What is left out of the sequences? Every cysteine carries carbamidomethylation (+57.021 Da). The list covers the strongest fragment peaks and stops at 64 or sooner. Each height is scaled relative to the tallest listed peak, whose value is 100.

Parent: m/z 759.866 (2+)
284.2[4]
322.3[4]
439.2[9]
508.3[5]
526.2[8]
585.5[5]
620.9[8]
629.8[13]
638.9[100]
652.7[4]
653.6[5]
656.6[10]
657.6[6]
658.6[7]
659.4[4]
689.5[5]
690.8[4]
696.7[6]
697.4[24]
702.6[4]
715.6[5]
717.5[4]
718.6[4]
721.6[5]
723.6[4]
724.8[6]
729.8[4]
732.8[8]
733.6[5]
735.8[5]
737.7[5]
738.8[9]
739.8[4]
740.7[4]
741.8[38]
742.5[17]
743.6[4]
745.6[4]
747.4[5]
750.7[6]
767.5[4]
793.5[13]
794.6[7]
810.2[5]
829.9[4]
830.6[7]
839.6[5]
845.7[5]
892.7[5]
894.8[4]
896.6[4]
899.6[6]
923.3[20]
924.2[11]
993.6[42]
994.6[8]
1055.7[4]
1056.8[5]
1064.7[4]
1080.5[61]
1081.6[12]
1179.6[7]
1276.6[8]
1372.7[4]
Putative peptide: [+27.9949]-LTPVSPESSSTEEK (prob. 85%)
Modified residues: formylation on the N-terminus | Chemical formula: C63H103N15O28 | Theoretical neutral mass: 1517.7097 Da | Explained intensity: 46% | Backbone bonds with an ion: 7 of 13 | Order not fixed by the main ion series: P6-E7, S8-E13
Ion assignments: b3-18 322.3, b4 439.2, b5-18 508.3, b5 526.2, y12-18^2 629.8, y12^2 638.9, y13^2 689.5, y7 767.5, y9 993.6, y9 13C 994.6, y10 1080.5, y10 13C 1081.6, y11 1179.6, y12 1276.6, b13 1372.7

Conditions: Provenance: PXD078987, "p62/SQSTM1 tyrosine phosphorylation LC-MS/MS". The sample was sourced from Homo sapiens. The sample: strain: HEK293T; material: cells; genotype: Flag-p62 with wild-type Lck overexpression; treatment: pervanadate; time: 24 h transfection, 20 min pervanadate; extract: anti-Flag immunoprecipitate, in-gel tryptic digest. Digest: trypsin. MS instrument: LTQ Orbitrap Elite | fragmentation: CID. MS2 resolution: low (0.5 m/z tolerance).